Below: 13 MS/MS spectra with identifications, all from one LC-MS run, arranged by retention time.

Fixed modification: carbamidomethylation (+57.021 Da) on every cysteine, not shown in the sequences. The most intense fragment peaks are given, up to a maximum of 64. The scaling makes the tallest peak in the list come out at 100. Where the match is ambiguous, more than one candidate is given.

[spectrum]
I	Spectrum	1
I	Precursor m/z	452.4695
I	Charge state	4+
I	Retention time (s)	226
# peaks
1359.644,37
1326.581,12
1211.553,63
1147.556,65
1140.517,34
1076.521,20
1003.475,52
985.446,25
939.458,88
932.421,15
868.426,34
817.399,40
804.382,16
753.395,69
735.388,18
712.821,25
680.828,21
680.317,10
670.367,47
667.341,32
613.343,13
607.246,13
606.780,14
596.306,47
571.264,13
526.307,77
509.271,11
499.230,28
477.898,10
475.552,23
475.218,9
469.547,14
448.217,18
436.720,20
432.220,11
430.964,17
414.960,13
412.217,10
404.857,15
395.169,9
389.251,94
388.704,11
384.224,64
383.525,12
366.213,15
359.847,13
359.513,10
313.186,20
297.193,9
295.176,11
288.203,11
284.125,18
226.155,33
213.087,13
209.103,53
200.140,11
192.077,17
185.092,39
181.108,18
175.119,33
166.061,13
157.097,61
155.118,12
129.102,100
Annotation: 175.119 [y1]; 288.203 [y2]; 389.251 [y3]; 526.307 [y4]; 613.343 [y5]; 670.367 [y6]; 817.399 [y7]; 932.421 [y8]; 1140.517 [y10]; 1211.553 [y11]; 1326.581 [y12]; 475.218 [y13^3]; 185.092 [b2]; 313.186 [b3]; 157.097 [b3^2]; 384.224 [b4]; 596.306 [b6]; 667.341 [b7]; 753.395 [y7-64]; 868.426 [y8-64]; 939.458 [y9-64]; 985.446 [y9-18]; 1076.521 [y10-64]; 1147.556 [y11-64]; 1359.644 [y13-64]; 295.176 [b3-18]; 366.213 [b4-18]; 448.217 [p-17^4]; 181.108 [int. AH-28]; 200.140 [int. KA]; 209.103 [int. AH]; 213.087 [int. PD]; 226.155 [int. PK]; 284.125 [int. APD]; 297.193 [int. PKA]; 395.169 [int. DAHA]; 412.217 [int. KAPD]; 509.271 [int. PKAPD]; 607.246 [int. PDAHAD]
Best match: SPKAPDAHADM[+15.9949]GSHTIR
Chance of being right: 99%
Formula: C74H119N25O26S

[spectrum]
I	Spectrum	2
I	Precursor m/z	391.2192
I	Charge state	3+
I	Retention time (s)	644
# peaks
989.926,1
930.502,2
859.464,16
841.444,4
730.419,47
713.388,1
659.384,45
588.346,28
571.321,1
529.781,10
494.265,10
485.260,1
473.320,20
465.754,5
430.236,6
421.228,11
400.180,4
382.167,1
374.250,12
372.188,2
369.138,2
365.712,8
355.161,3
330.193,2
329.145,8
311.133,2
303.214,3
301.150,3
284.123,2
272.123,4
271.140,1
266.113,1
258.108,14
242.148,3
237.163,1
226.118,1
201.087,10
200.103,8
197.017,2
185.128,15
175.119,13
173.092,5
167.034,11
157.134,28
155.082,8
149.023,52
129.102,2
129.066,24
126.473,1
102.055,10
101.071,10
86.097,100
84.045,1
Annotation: 175.119 [y1]; 303.214 [y2]; 374.250 [y3]; 473.320 [y4]; 237.163 [y4^2]; 588.346 [y5]; 659.384 [y6]; 330.193 [y6^2]; 730.419 [y7]; 365.712 [y7^2]; 859.464 [y8]; 430.236 [y8^2]; 930.502 [y9]; 465.754 [y9^2]; 494.265 [y10^2]; 529.781 [y11^2]; 185.128 [b2]; 242.148 [b3]; 571.321 [y5-17]; 713.388 [y7-17]; 421.228 [y8-18^2]; 485.260 [y10-18^2]; 157.134 [a2]; 101.071 [int. AG-28]; 129.066 [int. AG]; 173.092 [int. AE-28]; 200.103 [int. AGA]; 201.087 [int. AE]; 258.108 [int. GAE]; 272.123 [int. AEA]; 329.145 [int. AGAE]; 84.045 [immonium E-18]; 86.097 [immonium L/I]; 102.055 [immonium E]
Best match: IAGAEAADVAKR
Chance of being right: 99%
Formula: C49H86N16O17

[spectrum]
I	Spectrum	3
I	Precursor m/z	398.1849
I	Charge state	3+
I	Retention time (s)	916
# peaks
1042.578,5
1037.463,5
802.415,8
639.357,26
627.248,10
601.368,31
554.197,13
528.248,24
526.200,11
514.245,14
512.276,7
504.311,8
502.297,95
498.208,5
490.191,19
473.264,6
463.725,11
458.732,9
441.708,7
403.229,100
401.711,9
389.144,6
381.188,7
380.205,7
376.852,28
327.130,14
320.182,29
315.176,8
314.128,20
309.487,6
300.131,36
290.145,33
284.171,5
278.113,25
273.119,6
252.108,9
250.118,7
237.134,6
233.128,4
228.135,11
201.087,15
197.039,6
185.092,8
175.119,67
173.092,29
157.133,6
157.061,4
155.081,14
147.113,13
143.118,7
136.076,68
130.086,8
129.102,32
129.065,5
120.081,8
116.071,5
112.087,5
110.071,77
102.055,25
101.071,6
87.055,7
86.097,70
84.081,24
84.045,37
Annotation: 175.119 [y1]; 290.145 [y2]; 403.229 [y3]; 502.297 [y4]; 639.357 [y5]; 320.182 [y5^2]; 802.415 [y6]; 401.711 [y6^2]; 458.732 [y7^2]; 273.119 [y2-17]; 514.245 [y8-18^2]; 327.130 [b3-64]; 490.191 [b4-64]; 627.248 [b5-64]; 376.852 [p-64^3]; 237.134 [int. HV]; 250.118 [int. NY-28]; 278.113 [int. NY]; 84.045 [immonium E-18]; 86.097 [immonium L/I]; 87.055 [immonium N]; 102.055 [immonium E]; 110.071 [immonium H]; 112.087 [immonium R-17]; 136.076 [immonium Y]
Best match: M[+15.9949]ENYHVLDR
Chance of being right: 99%
Formula: C50H77N15O17S

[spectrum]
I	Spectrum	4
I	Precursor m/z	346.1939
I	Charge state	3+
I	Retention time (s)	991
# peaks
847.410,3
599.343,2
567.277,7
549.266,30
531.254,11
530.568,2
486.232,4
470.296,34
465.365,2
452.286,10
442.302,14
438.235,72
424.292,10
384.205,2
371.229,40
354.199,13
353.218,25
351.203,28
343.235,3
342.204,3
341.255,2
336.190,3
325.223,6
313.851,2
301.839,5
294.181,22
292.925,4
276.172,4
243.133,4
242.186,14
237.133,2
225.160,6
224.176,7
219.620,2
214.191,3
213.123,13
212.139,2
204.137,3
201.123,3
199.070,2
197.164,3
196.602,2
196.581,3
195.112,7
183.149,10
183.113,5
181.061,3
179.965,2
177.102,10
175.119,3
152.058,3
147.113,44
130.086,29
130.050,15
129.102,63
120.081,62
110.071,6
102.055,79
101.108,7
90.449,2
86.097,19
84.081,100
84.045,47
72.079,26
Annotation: 147.113 [y1]; 294.181 [y2]; 351.203 [y3]; 438.235 [y4]; 219.620 [y4^2]; 567.277 [y5]; 242.186 [b2]; 371.229 [b3]; 470.296 [b4]; 599.343 [b5]; 129.102 [y1-18]; 130.086 [y1-17]; 276.172 [y2-18]; 549.266 [y5-18]; 224.176 [b2-18]; 225.160 [b2-17]; 353.218 [b3-18]; 354.199 [b3-17]; 452.286 [b4-18]; 101.108 [a1]; 214.191 [a2]; 343.235 [a3]; 442.302 [a4]; 243.133 [int. LE]; 342.204 [int. LEV]; 84.045 [immonium E-18]; 84.081 [immonium K-17]; 86.097 [immonium L/I]; 102.055 [immonium E]; 120.081 [immonium F]
Best match: KLEVESGFK
Chance of being right: 99%
Formula: C47H77N11O15

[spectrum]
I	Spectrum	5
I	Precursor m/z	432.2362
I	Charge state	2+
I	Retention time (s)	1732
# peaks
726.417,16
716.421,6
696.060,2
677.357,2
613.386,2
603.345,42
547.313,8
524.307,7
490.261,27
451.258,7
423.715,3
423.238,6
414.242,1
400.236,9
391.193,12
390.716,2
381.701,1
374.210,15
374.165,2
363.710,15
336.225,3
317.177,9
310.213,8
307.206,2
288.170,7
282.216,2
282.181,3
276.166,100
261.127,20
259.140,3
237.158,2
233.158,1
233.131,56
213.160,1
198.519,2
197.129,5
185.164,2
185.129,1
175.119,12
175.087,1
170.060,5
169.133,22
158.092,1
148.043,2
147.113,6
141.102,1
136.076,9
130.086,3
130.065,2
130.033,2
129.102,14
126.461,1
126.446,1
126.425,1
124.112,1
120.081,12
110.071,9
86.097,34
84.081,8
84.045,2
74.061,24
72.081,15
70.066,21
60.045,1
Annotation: 175.119 [y1]; 276.166 [y2]; 391.193 [y3]; 490.261 [y4]; 603.345 [y5]; 261.127 [b2]; 374.210 [b3]; 158.092 [y1-17]; 259.140 [y2-17]; 374.165 [y3-17]; 197.129 [b2-64]; 310.213 [b3-64]; 524.307 [b5-64]; 233.131 [a2]; 400.236 [p-64^2]; 185.164 [int. LV-28]; 213.160 [int. LV]; 72.081 [immonium V]; 74.061 [immonium T]; 86.097 [immonium L/I]
Best match: M[+15.9949]LLVDTR
Chance of being right: 99%
Formula: C36H66N10O12S

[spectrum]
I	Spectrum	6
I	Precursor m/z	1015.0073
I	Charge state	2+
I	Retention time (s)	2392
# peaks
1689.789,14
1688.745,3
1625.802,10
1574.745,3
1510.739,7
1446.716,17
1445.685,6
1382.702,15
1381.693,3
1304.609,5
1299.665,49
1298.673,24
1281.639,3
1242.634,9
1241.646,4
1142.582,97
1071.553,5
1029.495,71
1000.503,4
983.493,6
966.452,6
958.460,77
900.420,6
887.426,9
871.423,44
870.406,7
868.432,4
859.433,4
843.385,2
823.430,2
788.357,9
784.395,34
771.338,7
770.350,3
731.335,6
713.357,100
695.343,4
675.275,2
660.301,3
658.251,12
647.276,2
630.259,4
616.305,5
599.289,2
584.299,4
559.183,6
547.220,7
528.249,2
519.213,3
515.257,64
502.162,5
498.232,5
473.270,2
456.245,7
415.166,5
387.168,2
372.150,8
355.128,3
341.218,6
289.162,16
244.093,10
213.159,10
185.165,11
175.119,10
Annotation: 175.119 [y1]; 289.162 [y2]; 515.257 [y4]; 616.305 [y5]; 713.357 [y6]; 784.395 [y7]; 871.423 [y8]; 958.460 [y9]; 1029.495 [y10]; 1142.582 [y11]; 1241.646 [y12]; 1298.673 [y13]; 1445.685 [y14]; 213.159 [b2]; 341.218 [b3]; 456.245 [b4]; 584.299 [b5]; 731.335 [b6]; 788.357 [b7]; 887.426 [b8]; 1000.503 [b9]; 1071.553 [b10]; 498.232 [y4-17]; 695.343 [y6-18]; 1281.639 [y13-17]; 900.420 [y17-17^2]; 770.350 [b7-18]; 771.338 [b7-17]; 823.430 [b8-64]; 870.406 [b8-17]; 983.493 [b9-17]; 185.165 [a2]; 859.433 [a8]; 244.093 [int. QD]; 372.150 [int. QDQ]
Best match: LVQDQM[+15.9949]GVLASSAPTPENR
Chance of being right: 99%
Formula: C84H141N25O31S

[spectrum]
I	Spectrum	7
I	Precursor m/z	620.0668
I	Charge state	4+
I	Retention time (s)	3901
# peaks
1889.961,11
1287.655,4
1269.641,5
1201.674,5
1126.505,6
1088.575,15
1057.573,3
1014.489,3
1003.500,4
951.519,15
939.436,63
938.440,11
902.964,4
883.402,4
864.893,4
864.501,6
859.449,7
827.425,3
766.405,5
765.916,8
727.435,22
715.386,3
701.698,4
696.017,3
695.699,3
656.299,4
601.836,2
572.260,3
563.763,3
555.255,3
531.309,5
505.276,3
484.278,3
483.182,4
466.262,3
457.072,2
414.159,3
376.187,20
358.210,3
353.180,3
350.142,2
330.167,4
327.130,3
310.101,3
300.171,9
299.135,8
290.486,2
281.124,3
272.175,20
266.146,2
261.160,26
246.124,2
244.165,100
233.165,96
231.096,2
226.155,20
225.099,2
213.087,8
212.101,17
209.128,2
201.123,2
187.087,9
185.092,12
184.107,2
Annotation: 244.165 [y2]; 531.309 [y5]; 727.435 [y7]; 864.501 [y8]; 951.519 [y9]; 1088.575 [y10]; 1201.674 [y11]; 715.386 [y13^2]; 765.916 [y14^2]; 261.160 [b2]; 376.187 [b3]; 226.155 [y2-18]; 656.299 [b6-18]; 233.165 [a2]; 184.107 [int. PN-28]; 185.092 [int. DP-28]; 201.123 [int. SI]; 212.101 [int. PN]; 213.087 [int. DP]; 225.099 [int. HS]; 231.096 [int. TE]; 281.124 [int. PNS-18]; 299.135 [int. PNS]; 327.130 [int. DPN]; 330.167 [int. TEV]; 414.159 [int. DPNS]; 484.278 [int. PVSSI]
Best match: FLDPNSSWTEVLHSHPVSSIPK
Chance of being right: 99%
Formula: C113H169N29O34

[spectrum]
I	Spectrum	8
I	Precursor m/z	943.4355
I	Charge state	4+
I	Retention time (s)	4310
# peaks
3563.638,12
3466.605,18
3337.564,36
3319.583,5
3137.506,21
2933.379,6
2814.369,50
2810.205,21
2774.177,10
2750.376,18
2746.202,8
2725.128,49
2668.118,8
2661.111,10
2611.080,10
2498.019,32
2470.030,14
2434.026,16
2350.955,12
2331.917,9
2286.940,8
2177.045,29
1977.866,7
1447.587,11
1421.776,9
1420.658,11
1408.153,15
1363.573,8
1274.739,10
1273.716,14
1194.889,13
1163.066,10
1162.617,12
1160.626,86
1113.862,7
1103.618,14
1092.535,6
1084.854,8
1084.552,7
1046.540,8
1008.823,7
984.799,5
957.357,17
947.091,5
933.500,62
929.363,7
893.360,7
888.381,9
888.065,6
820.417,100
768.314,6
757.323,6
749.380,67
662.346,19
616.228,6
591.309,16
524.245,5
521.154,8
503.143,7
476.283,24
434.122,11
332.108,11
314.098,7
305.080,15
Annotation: 476.283 [y4]; 591.309 [y5]; 662.346 [y6]; 749.380 [y7]; 820.417 [y8]; 933.500 [y9]; 1103.618 [y11]; 1160.626 [y12]; 1273.716 [y13]; 2177.045 [y22]; 2814.369 [y29]; 3137.506 [y32]; 3337.564 [y34]; 3466.605 [y35]; 305.080 [b2]; 434.122 [b3]; 521.154 [b4]; 957.357 [b8]; 1447.587 [b14]; 2350.955 [b23]; 2498.019 [b24]; 2611.080 [b25]; 2668.118 [b26]; 2725.128 [b27]; 2750.376 [y29-64]; 2933.379 [y30-18]; 3319.583 [y34-18]; 3563.638 [y36-18]; 503.143 [b4-18]; 616.228 [b5-18]; 893.360 [b8-64]; 2286.940 [b23-64]; 2434.026 [b24-64]; 929.363 [a8]; 2470.030 [a24]; 314.098 [int. DES-18]; 332.108 [int. DES]
Best match: [+42.0106]-M[+15.9949]DESLDAHPGAAGHFGAEGAHSM[+15.9949]FLGGLLASADTISR
Chance of being right: 99%
Formula: C160H244N46O56S2

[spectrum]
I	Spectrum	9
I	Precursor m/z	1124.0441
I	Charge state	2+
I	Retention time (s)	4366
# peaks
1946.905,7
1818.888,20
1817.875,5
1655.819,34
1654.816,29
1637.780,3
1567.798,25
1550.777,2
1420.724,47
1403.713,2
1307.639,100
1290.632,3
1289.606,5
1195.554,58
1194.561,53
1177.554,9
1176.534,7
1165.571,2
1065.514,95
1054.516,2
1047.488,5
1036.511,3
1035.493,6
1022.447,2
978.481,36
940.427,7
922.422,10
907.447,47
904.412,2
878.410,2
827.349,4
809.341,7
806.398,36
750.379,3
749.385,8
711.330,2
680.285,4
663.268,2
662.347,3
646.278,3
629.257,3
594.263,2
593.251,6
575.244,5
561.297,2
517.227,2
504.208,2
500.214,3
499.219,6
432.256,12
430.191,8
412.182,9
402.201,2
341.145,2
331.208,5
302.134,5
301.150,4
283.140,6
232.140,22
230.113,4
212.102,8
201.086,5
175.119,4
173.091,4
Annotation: 175.119 [y1]; 232.140 [y2]; 331.208 [y3]; 432.256 [y4]; 561.297 [y5]; 662.347 [y6]; 749.385 [y7]; 806.398 [y8]; 907.447 [y9]; 978.481 [y10]; 1065.514 [y11]; 1194.561 [y12]; 1307.639 [y13]; 1420.724 [y14]; 1567.798 [y15]; 1654.816 [y16]; 1817.875 [y17]; 230.113 [b3]; 301.150 [b4]; 430.191 [b5]; 593.251 [b6]; 680.285 [b7]; 827.349 [b8]; 1176.534 [y12-18]; 1403.713 [y14-17]; 1550.777 [y15-17]; 1637.780 [y16-17]; 212.102 [b3-18]; 283.140 [b4-18]; 412.182 [b5-18]; 575.244 [b6-18]; 809.341 [b8-18]; 922.422 [b9-18]; 402.201 [a5]; 173.091 [int. AT]; 201.086 [int. AE]; 302.134 [int. TAE]; 1195.554 [y12 iso1]; 1655.819 [y16 iso1]
Best match: GATAEYSFLLESATGSTETVGR
Chance of being right: 99%
Formula: C96H151N25O37

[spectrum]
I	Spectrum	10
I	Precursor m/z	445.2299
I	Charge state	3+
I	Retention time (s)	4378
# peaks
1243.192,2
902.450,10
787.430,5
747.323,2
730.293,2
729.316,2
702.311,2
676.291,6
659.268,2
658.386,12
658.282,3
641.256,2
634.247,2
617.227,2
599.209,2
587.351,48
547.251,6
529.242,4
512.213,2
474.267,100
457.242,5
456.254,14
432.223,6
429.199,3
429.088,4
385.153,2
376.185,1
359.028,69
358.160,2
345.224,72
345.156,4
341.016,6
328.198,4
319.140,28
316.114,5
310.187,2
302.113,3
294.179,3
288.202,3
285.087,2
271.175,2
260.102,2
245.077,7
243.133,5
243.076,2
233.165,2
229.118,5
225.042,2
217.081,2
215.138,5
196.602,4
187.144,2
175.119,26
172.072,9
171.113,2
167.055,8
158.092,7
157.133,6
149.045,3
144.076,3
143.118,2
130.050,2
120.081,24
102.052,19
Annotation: 175.119 [y1]; 288.202 [y2]; 345.224 [y3]; 474.267 [y4]; 587.351 [y5]; 294.179 [y5^2]; 658.386 [y6]; 787.430 [y7]; 902.450 [y8]; 172.072 [b2]; 319.140 [b3]; 432.223 [b4]; 547.251 [b5]; 676.291 [b6]; 747.323 [b7]; 158.092 [y1-17]; 271.175 [y2-17]; 328.198 [y3-17]; 456.254 [y4-18]; 457.242 [y4-17]; 302.113 [b3-17]; 529.242 [b5-18]; 658.282 [b6-18]; 659.268 [b6-17]; 729.316 [b7-18]; 144.076 [a2]; 143.118 [int. GL-28]; 171.113 [int. GL]; 215.138 [int. LE-28]; 217.081 [int. DE-28]; 229.118 [int. ID]; 243.133 [int. LE]; 245.077 [int. DE]; 316.114 [int. DEA]; 358.160 [int. IDE]; 376.185 [int. FID]; 429.199 [int. IDEA]; 120.081 [immonium F]
Best match: NGFIDEALEGLR
Chance of being right: 99%
Formula: C58H92N16O20

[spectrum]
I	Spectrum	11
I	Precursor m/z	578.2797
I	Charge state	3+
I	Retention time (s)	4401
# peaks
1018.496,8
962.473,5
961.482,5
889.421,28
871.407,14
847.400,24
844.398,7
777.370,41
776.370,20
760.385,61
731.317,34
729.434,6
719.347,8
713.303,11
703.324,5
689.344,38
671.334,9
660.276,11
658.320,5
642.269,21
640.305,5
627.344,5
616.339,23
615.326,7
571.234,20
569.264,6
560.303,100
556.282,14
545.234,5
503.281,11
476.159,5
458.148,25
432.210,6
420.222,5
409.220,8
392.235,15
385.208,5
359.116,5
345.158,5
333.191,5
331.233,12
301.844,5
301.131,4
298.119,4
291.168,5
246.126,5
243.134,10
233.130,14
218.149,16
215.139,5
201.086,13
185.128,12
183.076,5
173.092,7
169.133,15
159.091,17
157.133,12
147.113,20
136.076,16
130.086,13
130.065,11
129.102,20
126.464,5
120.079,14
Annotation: 147.113 [y1]; 218.149 [y2]; 331.233 [y3]; 503.281 [y5]; 560.303 [y6]; 689.344 [y7]; 760.385 [y8]; 889.421 [y9]; 476.159 [b3]; 660.276 [b5]; 731.317 [b6]; 844.398 [b7]; 129.102 [y1-18]; 130.086 [y1-17]; 671.334 [y7-18]; 871.407 [y9-18]; 298.119 [b2-18]; 458.148 [b3-18]; 571.234 [b4-18]; 642.269 [b5-18]; 713.303 [b6-18]; 703.324 [a6]; 173.092 [int. EA-28]; 183.076 [int. EA-18]; 201.086 [int. EA]; 215.139 [int. LE-28]; 243.134 [int. LE]; 345.158 [int. CIA]; 359.116 [int. EGGD]; 385.208 [int. AALE]; 159.091 [immonium W]
Best match: EWCIAALEAEGGDLAK
Chance of being right: 99%
Formula: C75H117N19O26S
Likely interfering peptide: LANSTQVGLAGYFFSR (3+), giving 185.128 [b2]; 409.220 [y3]; 556.282 [y4]; 719.347 [y5]; 776.370 [y6]

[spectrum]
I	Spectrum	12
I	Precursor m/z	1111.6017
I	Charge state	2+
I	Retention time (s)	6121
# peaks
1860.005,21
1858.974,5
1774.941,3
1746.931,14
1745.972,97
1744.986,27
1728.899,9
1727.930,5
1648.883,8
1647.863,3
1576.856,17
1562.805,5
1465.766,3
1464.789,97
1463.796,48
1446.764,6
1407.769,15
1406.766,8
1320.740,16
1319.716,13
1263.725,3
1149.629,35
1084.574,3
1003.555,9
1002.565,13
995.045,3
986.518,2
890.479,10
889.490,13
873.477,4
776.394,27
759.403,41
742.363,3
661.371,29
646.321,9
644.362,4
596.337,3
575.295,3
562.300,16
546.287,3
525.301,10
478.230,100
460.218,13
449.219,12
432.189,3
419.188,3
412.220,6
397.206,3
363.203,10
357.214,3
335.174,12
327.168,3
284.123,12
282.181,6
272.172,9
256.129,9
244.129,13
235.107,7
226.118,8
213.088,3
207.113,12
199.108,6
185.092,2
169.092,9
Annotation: 335.174 [y3]; 449.219 [y4]; 562.300 [y5]; 661.371 [y6]; 776.394 [y7]; 889.490 [y8]; 1002.565 [y9]; 1149.629 [y10]; 1319.716 [y12]; 1406.766 [y13]; 1463.796 [y14]; 1576.856 [y15]; 1744.986 [y17]; 1860.005 [y18]; 235.107 [b2]; 363.203 [b3]; 478.230 [b4]; 646.321 [b6]; 759.403 [b7]; 432.189 [y4-17]; 1446.764 [y14-17]; 1727.930 [y17-17]; 460.218 [b4-18]; 742.363 [b7-17]; 207.113 [a2]; 185.092 [int. DP-28]; 213.088 [int. DP]; 244.129 [int. KD]; 282.181 [int. PAI]; 284.123 [int. DPA]; 397.206 [int. DPAI]; 412.220 [int. KDPA]
Best match: SFKDPAIGSGIFLLDVLNGMK
Chance of being right: 99%
Formula: C102H164N24O29S

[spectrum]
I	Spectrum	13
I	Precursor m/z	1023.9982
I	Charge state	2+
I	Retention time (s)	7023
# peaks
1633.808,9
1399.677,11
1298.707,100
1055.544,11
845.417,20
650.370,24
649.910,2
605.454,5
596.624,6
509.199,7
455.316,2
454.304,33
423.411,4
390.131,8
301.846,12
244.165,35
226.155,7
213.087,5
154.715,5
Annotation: 244.165 [y2]; 454.304 [y4]; 1298.707 [y11]; 390.131 [b3]; 226.155 [y2-18]; 213.087 [int. PD]
Best match: [-17.0265]-QYDFPDPPEFQFVPLPK
Chance of being right: 90%
Formula: C101H135N19O27

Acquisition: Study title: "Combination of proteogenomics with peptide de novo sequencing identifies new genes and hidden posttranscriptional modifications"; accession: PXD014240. Source species: Sordaria macrospora. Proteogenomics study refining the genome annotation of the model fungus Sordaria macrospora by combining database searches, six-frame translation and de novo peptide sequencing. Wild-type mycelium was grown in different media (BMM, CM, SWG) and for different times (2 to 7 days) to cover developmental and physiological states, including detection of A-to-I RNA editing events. Recorded for this sample: strain: R19027 (wild type); genotype: wild type; genome: PRJNA391581; material: mycelium; time: 7 days; medium: BMM liquid medium; method: trypsin digestion, pH 8. Digestion: trypsin.